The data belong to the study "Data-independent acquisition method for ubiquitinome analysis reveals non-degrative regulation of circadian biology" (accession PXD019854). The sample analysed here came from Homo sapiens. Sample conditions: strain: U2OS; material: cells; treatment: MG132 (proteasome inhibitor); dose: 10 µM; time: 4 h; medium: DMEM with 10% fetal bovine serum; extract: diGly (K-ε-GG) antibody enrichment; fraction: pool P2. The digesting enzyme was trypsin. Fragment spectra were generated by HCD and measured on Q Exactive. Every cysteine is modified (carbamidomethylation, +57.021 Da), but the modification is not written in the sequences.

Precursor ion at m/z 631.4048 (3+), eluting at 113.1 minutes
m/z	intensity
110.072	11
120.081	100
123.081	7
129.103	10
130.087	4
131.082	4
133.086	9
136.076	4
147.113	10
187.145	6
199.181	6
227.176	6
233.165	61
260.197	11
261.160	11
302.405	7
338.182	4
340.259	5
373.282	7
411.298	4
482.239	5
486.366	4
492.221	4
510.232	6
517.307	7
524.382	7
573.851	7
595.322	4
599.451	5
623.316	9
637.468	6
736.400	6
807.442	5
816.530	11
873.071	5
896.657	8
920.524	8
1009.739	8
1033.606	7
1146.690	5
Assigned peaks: {"y1": 147.113, "y2": 260.197, "y3": 373.282, "y3++": 187.145, "y4": 486.366, "y5": 599.451, "y8": 896.657, "y9": 1009.739, "y15++": 816.530, "y16++": 873.071, "b2": 261.160, "y1-H2O": 129.103, "y1-NH3": 130.087, "a2": 233.165, "internal LL-CO": 199.181, "internal LL": 227.176, "internal LSH": 338.182, "internal IIL": 340.259, "internal LLAI": 411.298, "imm H": 110.072, "imm F": 120.081}
Proposed sequence: FLGDLSHLLAIILLLLK (prob. 99%)
Mods: none | Precursor error: +0.8 ppm | Share of listed intensity explained: 72% | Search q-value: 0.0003 | Source protein: ER lumen protein-retaining receptor 1 (KDELR1, P24390) | Neutral mass: 1891.193 Da | Residues the ladder does not order: G3-L8, A10-I12